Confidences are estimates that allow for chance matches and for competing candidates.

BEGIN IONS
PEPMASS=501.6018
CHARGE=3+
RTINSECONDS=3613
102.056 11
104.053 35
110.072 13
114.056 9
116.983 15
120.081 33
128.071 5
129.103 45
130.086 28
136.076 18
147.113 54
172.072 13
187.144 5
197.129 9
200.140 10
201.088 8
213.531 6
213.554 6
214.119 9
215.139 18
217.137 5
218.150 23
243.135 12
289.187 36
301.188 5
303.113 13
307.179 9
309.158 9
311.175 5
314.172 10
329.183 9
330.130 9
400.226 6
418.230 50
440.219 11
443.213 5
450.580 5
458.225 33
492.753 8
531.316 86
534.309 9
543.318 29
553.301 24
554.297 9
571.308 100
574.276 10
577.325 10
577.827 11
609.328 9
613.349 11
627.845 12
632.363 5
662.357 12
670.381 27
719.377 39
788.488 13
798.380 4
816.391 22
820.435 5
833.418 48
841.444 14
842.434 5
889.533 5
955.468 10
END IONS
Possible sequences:
- KAEEIVNGMIEAAK: 99%
Chemical formula: C64H111N17O22S
Share of listed intensity explained: 76%
Backbone bonds with an ion: 12 of 13
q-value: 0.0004
Protein: Alanine--tRNA ligase, cytoplasmic (Aars1, Q8BGQ7)
Species: Mus musculus
Stretches of unproven order: K1-A2
Labelled peaks: 102.056 (E immonium), 104.053 (M immonium), 129.103 (y1-H2O), 130.086 (y1-NH3), 147.113 (y1), 172.072 (internal NG), 200.140 (b2), 201.088 (internal AE), 214.119 (internal VN), 215.139 (internal EI-CO), 218.150 (y2), 243.135 (internal EI), 289.187 (y3), 301.188 (a3), 303.113 (internal NGM), 311.175 (b3-H2O), 314.172 (internal IEA), 329.183 (b3), 330.130 (internal AEE), 418.230 (y4), 440.219 (b4-H2O), 443.213 (internal AEEI), 458.225 (b4), 531.316 (y5), 543.318 (a5), 553.301 (b5-H2O), 571.308 (b5), 662.357 (y6), 670.381 (b6), 719.377 (y7), 816.391 (y8-NH3), 833.418 (y8), 841.444 (b8), 955.468 (b9-NH3)

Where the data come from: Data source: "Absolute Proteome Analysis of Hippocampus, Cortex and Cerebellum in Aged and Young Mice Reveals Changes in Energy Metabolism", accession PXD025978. The origin of the sample is Mus musculus. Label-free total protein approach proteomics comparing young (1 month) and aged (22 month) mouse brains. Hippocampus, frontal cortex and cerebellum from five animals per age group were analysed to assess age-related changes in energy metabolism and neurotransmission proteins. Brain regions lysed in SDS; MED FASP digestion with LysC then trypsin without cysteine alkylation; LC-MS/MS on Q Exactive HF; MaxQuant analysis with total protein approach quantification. Sample details: strain: C57BL/10J; extract: SDS lysate, MED FASP LysC and trypsin digest. Peptides were produced with trypsin as the protease. Instrument: Q Exactive HF; fragmentation: HCD.